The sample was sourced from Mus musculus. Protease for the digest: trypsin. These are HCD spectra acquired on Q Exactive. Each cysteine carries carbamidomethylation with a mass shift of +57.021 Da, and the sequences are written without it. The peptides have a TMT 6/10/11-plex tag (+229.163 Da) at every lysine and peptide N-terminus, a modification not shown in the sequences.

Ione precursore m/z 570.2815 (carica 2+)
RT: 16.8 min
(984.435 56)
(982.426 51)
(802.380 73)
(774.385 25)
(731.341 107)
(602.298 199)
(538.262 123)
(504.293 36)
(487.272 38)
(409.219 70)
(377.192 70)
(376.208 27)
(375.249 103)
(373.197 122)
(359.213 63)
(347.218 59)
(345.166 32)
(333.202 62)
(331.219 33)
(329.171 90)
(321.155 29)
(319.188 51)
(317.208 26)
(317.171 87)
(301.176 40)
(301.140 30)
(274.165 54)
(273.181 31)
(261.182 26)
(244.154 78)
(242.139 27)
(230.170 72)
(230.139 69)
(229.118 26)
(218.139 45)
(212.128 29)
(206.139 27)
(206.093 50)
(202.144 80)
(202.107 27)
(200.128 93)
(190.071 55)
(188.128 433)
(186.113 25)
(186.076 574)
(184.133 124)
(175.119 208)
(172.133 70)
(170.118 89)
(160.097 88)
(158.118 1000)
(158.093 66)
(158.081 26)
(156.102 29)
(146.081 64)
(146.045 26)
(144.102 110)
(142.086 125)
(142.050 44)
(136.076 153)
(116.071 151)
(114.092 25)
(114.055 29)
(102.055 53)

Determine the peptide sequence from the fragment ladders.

Converting the precursor at m/z 570.2815 (2+) to neutral mass gives 1138.548 Da.

y ladder, read from the C-terminal end, beginning with water plus a proton (19.018):
y1 175.119: +156.101 = R
y3 409.219: +234.100 = a gap consistent with A + Y, or F + S, or H + P
y4 538.262: +129.043 = E
From the last y ion up to MH+: 601.29 = an unassigned stretch

b series, read from the N-terminus, starting from a proton (1.007):
b1 359.213: +358.206 = E with the terminal +229.16
b2 487.272: +128.059 = Q
b3 602.298: +115.026 = D
b4 731.341: +129.043 = E
b5 802.380: +71.039 = A
Last b -> MH+ - H2O (whole peptide): 319.17 = a gap consistent with R + Y

Across the two ladders, b 802.380 to the complement of y 175.119: 163.06 = Y

This spectrum was matched to EQDEAYR, which has a computed mass of 1138.546 Da.

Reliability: 99%
What each peak is: y1 at 175.119, b3 at 602.298, imm Y at 136.076, y4 at 538.262, b4 at 731.341, b5 at 802.380, cleaved tag at 230.170, y3 at 409.219, y1-NH3 at 158.093, b1 at 359.213, imm E at 102.055, b2 at 487.272, a1 at 331.219, y2-NH3 at 321.155, a5 at 774.385